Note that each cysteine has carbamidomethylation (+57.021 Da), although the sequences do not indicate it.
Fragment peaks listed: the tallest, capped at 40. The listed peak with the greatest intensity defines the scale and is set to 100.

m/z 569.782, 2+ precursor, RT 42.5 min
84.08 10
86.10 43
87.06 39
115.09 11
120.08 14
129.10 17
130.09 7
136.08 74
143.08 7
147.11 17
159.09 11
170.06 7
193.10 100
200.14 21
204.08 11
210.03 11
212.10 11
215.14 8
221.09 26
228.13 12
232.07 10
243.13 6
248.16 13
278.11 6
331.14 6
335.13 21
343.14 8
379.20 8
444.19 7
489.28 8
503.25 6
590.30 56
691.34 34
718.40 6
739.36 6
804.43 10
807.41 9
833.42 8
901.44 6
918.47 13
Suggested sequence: GYNLTPNMTK
Conf.: high
Modifications: none; Chemical formula: C49H79N13O16S; Protein: Arginine kinase (PLOB_00011078, A0ABN8QZ33); Residues: 175-184; Species: Porites lobata; Precursor neutral mass: 1137.549 Da; Order not shown by the fragments: G1-Y2, P6-N7
Fragment assignments: 147.11 [y1+], 248.16 [y2+], 379.20 [y3+], 590.30 [y5+], 691.34 [y6+], 804.43 [y7+], 918.47 [y8+], 221.09 [b2+], 335.13 [b3+], 129.10 [y1-H2O+], 130.09 [y1-NH3+], 901.44 [y8-NH3+], 193.10 [a2+], 200.14 [NL-CO internal], 212.10 [PN internal], 215.14 [LT internal], 228.13 [NL internal], 278.11 [YN internal], 343.14 [PNM internal], 444.19 [TPNM internal], 84.08 [imm. K-NH3], 86.10 [imm. L/I], 87.06 [imm. N], 136.08 [imm. Y]

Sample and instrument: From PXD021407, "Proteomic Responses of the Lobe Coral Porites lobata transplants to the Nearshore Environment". In terms of species, the sample is from Porites lobata. Sample conditions: material: coral fragment; extract: host S9 post-mitochondrial protein fraction, tryptic digest. Proteolysis: trypsin. These are HCD spectra acquired on Q Exactive.